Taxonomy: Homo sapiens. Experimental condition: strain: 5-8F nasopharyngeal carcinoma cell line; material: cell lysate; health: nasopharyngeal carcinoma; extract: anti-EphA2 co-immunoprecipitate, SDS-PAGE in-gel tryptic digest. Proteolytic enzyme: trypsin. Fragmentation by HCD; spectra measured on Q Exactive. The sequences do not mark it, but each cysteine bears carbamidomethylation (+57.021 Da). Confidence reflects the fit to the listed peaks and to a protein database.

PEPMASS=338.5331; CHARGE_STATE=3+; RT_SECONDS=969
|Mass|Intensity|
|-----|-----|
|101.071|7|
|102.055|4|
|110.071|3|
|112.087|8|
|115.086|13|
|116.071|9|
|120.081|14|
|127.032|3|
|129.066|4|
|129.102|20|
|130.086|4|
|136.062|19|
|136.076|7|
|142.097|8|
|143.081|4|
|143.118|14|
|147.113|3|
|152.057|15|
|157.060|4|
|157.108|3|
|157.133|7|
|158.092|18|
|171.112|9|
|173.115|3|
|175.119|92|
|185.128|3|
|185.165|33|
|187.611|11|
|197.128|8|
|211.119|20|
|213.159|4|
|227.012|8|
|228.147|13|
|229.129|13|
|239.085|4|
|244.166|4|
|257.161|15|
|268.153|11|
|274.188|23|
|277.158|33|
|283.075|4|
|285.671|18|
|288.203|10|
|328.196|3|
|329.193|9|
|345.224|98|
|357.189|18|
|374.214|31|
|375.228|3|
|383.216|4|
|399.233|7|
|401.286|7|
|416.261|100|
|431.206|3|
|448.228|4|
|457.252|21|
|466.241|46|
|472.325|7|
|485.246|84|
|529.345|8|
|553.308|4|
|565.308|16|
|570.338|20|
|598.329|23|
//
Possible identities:
- AREQLAAVR, 0.99
Calculated monoisotopic mass: 1012.5778 Da | Matched intensity: 62% | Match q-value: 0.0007 | Source protein: UBX domain-containing protein 1 (UBXN1, Q04323) | Protein positions: 232-240 | Order not shown by the fragments: A1-R2
Peak assignments:
ion	m/z
y1	175.12
y2	274.19
y3	345.22
y3^2+	173.12
y4	416.26
y5	529.35
b2	228.15
b3	357.19
b4	485.25
b5	598.33
y1-H2O	157.11
y1-NH3	158.09
y2-NH3	257.16
y3-NH3	328.20
y4-NH3	399.23
b2-NH3	211.12
a3	329.19
a4	457.25
a5	570.34
internal AA-CO	115.09
internal AA	143.08
internal AV-CO	143.12
internal LA-CO	157.13
internal AV	171.11
internal LA	185.13
Q immonium	101.07
E immonium	102.06
R-NH3 immonium	112.09